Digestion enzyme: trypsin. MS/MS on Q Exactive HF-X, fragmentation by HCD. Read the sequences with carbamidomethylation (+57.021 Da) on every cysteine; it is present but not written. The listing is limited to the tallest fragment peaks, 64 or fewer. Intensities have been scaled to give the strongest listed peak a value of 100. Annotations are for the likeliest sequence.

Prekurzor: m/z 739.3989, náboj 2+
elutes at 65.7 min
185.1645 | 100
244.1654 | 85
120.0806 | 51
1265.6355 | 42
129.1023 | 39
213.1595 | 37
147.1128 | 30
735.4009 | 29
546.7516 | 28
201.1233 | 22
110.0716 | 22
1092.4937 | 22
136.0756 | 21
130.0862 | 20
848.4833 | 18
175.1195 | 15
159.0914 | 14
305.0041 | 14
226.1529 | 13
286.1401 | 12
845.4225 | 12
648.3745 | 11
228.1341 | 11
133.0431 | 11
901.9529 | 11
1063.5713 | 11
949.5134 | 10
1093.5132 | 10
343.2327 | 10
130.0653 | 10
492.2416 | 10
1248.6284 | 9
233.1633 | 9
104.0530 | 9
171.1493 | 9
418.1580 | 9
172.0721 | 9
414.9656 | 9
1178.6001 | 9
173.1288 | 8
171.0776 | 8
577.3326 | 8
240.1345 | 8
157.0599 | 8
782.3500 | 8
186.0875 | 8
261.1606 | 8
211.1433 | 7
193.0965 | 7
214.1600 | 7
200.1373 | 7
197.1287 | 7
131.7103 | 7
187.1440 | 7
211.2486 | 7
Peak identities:
147.1128,y1
244.1654,y2
343.2327,y3
577.3326,y5
648.3745,y6
735.4009,y7
848.4833,y8
1063.5713,y10
1178.6001,y11
1265.6355,y12
213.1595,b2
129.1023,y1-H2O
130.0862,y1-NH3
226.1529,y2-H2O
185.1645,a2
173.1288,int. LS-CO
197.1287,int. VP
201.1233,int. LS
418.1580,int. SDNT
120.0806,imm(F)
Assignment: VLSDNTLSASFVPK (confidence 99%)
PTMs: none
Formula: C66H108N16O22
Error: +0.6 ppm
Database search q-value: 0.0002
Observed mass: 1476.783 Da
Order taken from the database: V1-L2, N5-T6, S10-F11